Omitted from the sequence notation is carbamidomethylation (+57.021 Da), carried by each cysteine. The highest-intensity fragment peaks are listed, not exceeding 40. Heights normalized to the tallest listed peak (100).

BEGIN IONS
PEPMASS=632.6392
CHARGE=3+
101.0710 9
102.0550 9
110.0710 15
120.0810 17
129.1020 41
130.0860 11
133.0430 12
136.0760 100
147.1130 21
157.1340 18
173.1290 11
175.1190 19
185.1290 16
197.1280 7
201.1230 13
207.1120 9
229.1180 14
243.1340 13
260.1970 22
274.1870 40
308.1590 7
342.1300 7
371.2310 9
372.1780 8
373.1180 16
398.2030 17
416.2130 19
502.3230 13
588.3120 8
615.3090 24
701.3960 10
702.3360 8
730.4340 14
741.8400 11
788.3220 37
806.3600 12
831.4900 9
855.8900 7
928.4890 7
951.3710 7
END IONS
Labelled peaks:
mz,ion
147.11,y1 +K
260.20,y2 +L
502.32,y4 +LE
730.43,y6 +VE
831.49,y7 +T
855.89,y14 2+
416.21,b4
788.32,b7 +PCD
129.10,y1-H2O
130.09,y1-NH3
371.23,y3-H2O
928.49,y8-NH3
398.20,b4-H2O
173.13,internal-TV-CO
201.12,internal-TV
229.12,internal-VE
243.13,internal-EL
372.18,internal-ELE
373.12,internal-PCD
102.06,E immonium
133.04,C(cam) immonium
136.08,Y immonium
ID: KGETPCDYNTVELELK
How sure: secure
Modifications: only the fixed ones
Elemental formula: C81H130N20O30S
Calculated mass: 1894.8982 Da
Backbone bonds with an ion: 8 of 15
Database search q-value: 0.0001
Source protein: DNA-directed RNA polymerases I and III subunit RPAC1 (NCU02533, Q7SHT0)
Location: 145-160
Residues the ladder does not order: K1-G2, E3-T4, P5-D7, Y8-N9, V11-E12, L13-E14

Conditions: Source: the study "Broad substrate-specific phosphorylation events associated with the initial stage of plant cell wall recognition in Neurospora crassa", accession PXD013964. The analysed material came from Neurospora crassa. Sample details: strain: FGSC 2489; genotype: wild type; medium: Vogel's salts, pre-grown on 2% sucrose; treatment: glucomannodextrins; dose: 2 mM; time: 2 minute. Proteins were subjected to digestion with trypsin. These spectra were measured on Q Exactive.